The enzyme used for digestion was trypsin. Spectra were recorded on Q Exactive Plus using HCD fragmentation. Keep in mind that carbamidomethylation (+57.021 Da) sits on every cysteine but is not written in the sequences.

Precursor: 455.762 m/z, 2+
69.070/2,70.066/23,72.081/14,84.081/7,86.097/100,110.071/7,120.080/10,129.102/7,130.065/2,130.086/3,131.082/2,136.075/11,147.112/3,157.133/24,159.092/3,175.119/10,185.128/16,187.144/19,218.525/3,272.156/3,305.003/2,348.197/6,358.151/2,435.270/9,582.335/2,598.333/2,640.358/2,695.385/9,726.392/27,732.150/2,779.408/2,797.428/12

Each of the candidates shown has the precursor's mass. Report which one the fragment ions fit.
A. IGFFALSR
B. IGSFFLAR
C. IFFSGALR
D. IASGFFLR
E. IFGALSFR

IASGFFLR, choice D.

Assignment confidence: confident
Peak annotations: 175.119 -> y(1), 435.270 -> y(3), 582.335 -> y(4), 726.392 -> y(6), 797.428 -> y(7), 185.128 -> b(2), 157.133 -> a(2), 86.097 -> immonium L/I, 120.080 -> immonium F